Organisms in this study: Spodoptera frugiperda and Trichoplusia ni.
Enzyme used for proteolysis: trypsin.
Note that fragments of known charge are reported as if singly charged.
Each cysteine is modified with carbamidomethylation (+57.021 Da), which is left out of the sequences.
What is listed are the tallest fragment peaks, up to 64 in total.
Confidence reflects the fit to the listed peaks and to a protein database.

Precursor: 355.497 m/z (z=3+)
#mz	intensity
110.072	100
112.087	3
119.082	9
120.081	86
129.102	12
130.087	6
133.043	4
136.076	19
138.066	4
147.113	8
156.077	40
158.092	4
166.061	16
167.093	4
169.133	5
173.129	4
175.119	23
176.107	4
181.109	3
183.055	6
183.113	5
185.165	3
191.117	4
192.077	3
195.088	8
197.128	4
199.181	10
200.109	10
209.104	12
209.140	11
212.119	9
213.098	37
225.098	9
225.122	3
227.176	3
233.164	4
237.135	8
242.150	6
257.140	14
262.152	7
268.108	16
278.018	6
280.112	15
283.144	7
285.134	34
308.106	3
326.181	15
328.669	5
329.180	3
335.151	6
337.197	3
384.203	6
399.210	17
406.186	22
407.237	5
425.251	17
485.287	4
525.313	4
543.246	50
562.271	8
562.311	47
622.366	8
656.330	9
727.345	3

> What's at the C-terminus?
Arginine, symbol R.

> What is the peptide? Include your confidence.
TCFLHACR
Certainty: 0.98
Alternatives: none

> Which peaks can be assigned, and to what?
175.119 y1, 335.151 y2, 406.186 y3, 543.246 y4, 656.330 y5, 328.669 y5(2+), 158.092 y1-NH3, 110.072 imm(H), 112.087 imm(R-NH3), 120.081 imm(F), 133.043 imm(C(cam))

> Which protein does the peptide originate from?
Transcription-associated protein 1 isoform X1 (LOC118273040, A0A9R0DUG2, Spodoptera frugiperda), residues 3174 to 3181 (not unique: other genes encoding it, 2).

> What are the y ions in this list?
y1, y2, y3, y4 and y5.